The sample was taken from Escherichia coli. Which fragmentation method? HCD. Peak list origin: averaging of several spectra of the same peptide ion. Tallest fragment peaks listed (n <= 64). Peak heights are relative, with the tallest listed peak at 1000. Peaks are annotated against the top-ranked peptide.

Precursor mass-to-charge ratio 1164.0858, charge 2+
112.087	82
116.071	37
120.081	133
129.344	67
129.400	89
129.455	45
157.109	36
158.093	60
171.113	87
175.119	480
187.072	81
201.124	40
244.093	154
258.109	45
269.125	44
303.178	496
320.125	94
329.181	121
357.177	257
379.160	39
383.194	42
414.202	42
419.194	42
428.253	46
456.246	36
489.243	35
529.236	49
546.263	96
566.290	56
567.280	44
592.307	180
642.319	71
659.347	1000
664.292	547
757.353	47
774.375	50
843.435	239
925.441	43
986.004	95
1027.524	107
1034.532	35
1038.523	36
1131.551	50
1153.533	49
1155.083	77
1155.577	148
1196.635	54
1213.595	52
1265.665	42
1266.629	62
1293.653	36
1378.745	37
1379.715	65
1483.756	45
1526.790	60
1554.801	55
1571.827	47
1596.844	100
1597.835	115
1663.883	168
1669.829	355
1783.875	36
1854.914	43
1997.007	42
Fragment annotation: {"112.087": "R-NH3 immonium", "120.081": "F immonium", "157.109": "y1-H2O", "158.093": "y1-NH3", "171.113": "b2", "175.119": "y1", "187.072": "int GE", "244.093": "int GGE", "258.109": "int EQ", "303.178": "y2", "329.181": "a4", "357.177": "b4", "379.160": "int VAD(+21.98)A", "428.253": "a5", "456.246": "b5", "489.243": "y4", "529.236": "y5-NH3", "546.263": "y5", "642.319": "y6-NH3", "659.347": "y6", "664.292": "b7", "757.353": "y7-NH3", "774.375": "y7", "986.004": "y18²⁺", "1034.532": "y9", "1131.551": "y10-NH3", "1155.083": "precursor-H2O²⁺", "1155.577": "precursor-NH3²⁺", "1265.665": "a13", "1293.653": "b13", "1663.883": "y15", "1783.875": "y16-NH3", "1854.914": "y17-NH3"}
Likeliest peptide: LGGEVADAAFIINLFDLGGEQR with a sodium ion in place of a proton (+21.982 Da); the site is not settled (confident)
Species: Escherichia coli